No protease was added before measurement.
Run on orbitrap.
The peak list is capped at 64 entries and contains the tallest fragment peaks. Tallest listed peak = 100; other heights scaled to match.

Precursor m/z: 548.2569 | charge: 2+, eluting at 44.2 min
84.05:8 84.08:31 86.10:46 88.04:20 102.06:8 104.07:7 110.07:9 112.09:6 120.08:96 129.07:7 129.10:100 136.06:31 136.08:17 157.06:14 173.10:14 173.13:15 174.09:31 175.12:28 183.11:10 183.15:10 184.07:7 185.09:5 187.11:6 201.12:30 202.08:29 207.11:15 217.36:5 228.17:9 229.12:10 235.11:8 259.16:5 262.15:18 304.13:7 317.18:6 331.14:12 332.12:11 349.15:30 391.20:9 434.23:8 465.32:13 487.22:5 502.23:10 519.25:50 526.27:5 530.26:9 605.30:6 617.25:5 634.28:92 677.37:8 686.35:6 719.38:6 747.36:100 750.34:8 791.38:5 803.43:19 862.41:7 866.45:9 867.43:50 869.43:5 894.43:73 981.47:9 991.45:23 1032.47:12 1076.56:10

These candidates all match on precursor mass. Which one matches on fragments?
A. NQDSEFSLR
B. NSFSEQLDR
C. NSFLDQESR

C fits best. The b and y ions that match come to 2 for A, 6 for B and 10 for C.

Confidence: 99%
Assigned peaks: [(84.05, "imm(E-H2O)"), (86.10, "imm(L/I)"), (88.04, "imm(D)"), (102.06, "imm(E)"), (112.09, "imm(R-NH3)"), (120.08, "imm(F)"), (174.09, "a2"), (175.12, "y1"), (184.07, "b2-H2O"), (201.12, "internal LD-CO"), (202.08, "b2"), (207.11, "internal SF-CO"), (229.12, "internal LD"), (235.11, "internal SF"), (262.15, "y2"), (331.14, "b3-H2O"), (332.12, "b3-NH3"), (349.15, "b3"), (391.20, "y3"), (502.23, "y4-NH3"), (519.25, "y4"), (617.25, "y5-NH3"), (634.28, "y5"), (747.36, "y6"), (894.43, "y7"), (981.47, "y8")]